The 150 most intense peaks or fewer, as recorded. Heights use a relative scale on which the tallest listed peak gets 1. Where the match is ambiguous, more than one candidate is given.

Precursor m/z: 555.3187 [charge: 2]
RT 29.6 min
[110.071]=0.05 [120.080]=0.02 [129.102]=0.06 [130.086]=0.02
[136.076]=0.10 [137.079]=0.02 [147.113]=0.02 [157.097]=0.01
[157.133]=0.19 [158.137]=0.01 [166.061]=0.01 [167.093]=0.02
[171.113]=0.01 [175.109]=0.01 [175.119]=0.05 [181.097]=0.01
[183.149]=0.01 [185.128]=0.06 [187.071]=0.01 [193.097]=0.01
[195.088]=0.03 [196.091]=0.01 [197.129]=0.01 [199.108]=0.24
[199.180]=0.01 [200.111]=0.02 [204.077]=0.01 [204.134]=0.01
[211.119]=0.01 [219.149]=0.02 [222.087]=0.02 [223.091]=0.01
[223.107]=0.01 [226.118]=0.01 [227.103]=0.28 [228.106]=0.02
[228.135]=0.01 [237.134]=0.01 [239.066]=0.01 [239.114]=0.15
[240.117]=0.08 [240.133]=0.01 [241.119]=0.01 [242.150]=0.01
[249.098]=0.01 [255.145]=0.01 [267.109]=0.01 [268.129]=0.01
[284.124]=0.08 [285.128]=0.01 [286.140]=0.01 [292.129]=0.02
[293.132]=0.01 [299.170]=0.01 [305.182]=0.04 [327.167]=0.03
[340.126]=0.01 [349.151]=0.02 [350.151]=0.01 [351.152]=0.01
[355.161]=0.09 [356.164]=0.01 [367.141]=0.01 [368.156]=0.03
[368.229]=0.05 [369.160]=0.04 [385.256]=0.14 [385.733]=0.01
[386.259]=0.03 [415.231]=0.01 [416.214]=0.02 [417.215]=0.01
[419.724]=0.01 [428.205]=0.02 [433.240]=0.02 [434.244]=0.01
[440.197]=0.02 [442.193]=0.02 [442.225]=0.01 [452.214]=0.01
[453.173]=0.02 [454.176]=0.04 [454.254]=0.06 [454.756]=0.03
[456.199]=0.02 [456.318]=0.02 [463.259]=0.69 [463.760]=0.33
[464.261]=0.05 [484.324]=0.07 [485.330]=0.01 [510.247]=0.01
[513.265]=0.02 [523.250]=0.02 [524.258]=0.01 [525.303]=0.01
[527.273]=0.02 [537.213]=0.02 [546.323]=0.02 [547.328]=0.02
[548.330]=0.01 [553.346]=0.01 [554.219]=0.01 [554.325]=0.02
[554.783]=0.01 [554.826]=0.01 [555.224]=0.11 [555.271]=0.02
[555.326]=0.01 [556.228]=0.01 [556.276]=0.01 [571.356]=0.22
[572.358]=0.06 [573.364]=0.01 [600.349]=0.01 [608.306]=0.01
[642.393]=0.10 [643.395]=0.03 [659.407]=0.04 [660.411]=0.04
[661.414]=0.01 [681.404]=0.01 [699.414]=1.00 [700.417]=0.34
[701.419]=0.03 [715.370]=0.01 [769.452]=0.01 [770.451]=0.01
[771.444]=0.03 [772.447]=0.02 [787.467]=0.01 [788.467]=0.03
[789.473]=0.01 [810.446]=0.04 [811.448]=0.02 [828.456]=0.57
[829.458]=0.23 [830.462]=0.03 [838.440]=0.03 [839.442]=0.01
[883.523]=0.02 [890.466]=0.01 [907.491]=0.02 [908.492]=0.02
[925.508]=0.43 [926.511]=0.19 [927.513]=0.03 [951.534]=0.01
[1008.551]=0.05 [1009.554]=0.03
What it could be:
1. ALPEGASVPLR (very strong, 99%)
Mods: none | Theoretical neutral mass: 1108.6241 Da | Precursor error: -1.1 ppm | Neutral mass: 1108.623 Da
Peak identities:
a2 157.133
a2 M+1 158.137
y1 175.119
b2 185.128
internal EG 187.071
internal VP 197.129
internal PE-CO 199.108
internal PE-CO M+1 200.111
internal PE 227.103
internal PE M+1 228.106
internal PEG 284.124
internal PEG M+1 285.128
internal PEGA 355.161
internal PEGA M+1 356.164
y3-NH3 368.229
y3 385.256
y3 M+1 386.259
internal PEGAS 442.193
y9-H2O 2+ 454.254
y9-H2O 2+ M+1 454.756
y9 2+ 463.259
y9 2+ M+1 463.760
y9 2+ M+2 464.261
y4 484.324
y4 M+1 485.330
y5-H2O 553.346
y5 571.356
y5 M+1 572.358
y5 M+2 573.364
b7-H2O 608.306
y6 642.393
y6 M+1 643.395
y7-H2O 681.404
y7 699.414
y7 M+1 700.417
y7 M+2 701.419
y8-H2O 810.446
y8-H2O M+1 811.448
y8 828.456
y8 M+1 829.458
y8 M+2 830.462
y9-H2O 907.491
y9-H2O M+1 908.492
y9 925.508
y9 M+1 926.511
y9 M+2 927.513
Likely also present: VGYQLLQTGK, charge 2, m/z 553.81; its peaks: y1 147.113, b2 157.097, y2 204.134, y3 305.182, y4 433.240, y5 546.323, y6 659.407, y7 787.467

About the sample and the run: The sample derives from Flavobacterium johnsoniae UW101. Experimental condition: strain: UW101; extract: SDS-PAGE gel bands, trypsin digest. Proteolysis: trypsin. Instrument used: Orbitrap Fusion Lumos.